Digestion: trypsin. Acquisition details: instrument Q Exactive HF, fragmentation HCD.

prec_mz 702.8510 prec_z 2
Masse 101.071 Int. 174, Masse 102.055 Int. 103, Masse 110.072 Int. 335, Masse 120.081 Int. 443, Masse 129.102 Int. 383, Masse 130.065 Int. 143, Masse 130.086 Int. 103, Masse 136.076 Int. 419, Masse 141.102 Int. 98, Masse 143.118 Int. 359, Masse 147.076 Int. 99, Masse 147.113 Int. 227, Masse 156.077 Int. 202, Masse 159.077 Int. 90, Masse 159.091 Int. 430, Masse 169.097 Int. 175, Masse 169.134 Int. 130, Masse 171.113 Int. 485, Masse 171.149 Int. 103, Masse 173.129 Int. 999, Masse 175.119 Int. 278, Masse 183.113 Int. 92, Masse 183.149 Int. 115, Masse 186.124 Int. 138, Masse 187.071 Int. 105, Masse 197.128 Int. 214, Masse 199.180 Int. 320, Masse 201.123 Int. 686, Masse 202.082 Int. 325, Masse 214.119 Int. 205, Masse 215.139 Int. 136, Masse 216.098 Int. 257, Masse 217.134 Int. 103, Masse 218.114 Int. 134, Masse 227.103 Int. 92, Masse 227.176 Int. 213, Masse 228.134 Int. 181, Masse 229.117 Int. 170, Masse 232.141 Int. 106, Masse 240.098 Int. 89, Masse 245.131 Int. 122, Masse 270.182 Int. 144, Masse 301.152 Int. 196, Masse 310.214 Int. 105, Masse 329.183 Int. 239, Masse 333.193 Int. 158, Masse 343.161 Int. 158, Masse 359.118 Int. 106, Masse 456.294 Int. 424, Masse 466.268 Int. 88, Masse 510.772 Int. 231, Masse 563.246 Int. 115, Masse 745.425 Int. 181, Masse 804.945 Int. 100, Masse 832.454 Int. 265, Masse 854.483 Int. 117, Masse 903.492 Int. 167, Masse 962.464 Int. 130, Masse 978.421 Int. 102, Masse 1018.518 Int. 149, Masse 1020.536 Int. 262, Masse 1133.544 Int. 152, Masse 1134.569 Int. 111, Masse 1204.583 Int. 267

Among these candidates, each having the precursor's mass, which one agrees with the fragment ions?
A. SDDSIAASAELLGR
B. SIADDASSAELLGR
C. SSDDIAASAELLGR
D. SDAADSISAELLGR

B, namely SIADDASSAELLGR.

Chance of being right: 0.99
Identified fragments:
y1+	175.119
y2+	232.141
y7+	745.425
y8+	832.454
y9+	903.492
y10+	1018.518
y11+	1133.544
y12+	1204.583
b2+	201.123
b2-H2O+	183.113
a2+	173.129
imm E	102.055